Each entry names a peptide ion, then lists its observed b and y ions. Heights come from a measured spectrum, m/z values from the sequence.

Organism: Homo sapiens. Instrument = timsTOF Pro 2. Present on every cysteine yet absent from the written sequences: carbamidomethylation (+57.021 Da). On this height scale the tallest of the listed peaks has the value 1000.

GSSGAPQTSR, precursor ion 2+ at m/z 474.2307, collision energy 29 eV
457.204|608 = b6
491.257|322 = y4
585.263|631 = b7
588.310|1000 = y5
659.347|860 = y6
686.310|175 = b8
716.369|953 = y7

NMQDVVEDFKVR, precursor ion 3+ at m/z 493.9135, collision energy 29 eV
274.187|582 = y2
397.214|509 = y6(2+)
402.282|618 = y3
489.176|227 = b4
496.282|563 = y8(2+)
549.351|636 = y4
553.796|818 = y9(2+)
588.245|227 = b5
617.825|891 = y10(2+)
664.378|236 = y5
683.345|655 = y11(2+)
793.420|1000 = y6
892.489|700 = y7
991.557|518 = y8
1106.584|336 = y9

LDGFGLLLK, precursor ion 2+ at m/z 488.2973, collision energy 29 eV
260.197|511 = y2
286.140|504 = b3
373.281|368 = y3
490.230|421 = b5
543.386|466 = y5
603.314|880 = b6
690.455|481 = y6
716.398|218 = b7
747.476|646 = y7
862.503|1000 = y8

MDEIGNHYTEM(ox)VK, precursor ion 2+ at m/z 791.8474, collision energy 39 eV
376.117|1000 = b3
393.217|366 = y3
489.201|317 = b4
522.259|102 = y4
546.223|121 = b5
623.307|581 = y5
660.266|200 = b6
786.370|208 = y6
797.325|170 = b7
923.429|193 = y7
960.388|87 = b8
1094.494|241 = y9
1190.478|42 = b10
1207.578|91 = y10
1337.514|79 = b11
1436.582|328 = b12

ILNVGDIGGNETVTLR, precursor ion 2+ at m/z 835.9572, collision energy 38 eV
227.175|360 = b2
341.218|748 = b3
389.251|619 = y3
440.287|295 = b4
488.319|374 = y4
589.367|489 = y5
612.335|496 = b6
718.409|540 = y6
725.419|388 = b7
832.452|216 = y7
839.462|511 = b9
889.474|460 = y8
946.495|1000 = y9
953.505|410 = b10
1059.579|302 = y10
1174.606|209 = y11
1183.595|410 = b12
1231.628|86 = y12
1330.696|180 = y13
1557.823|101 = y15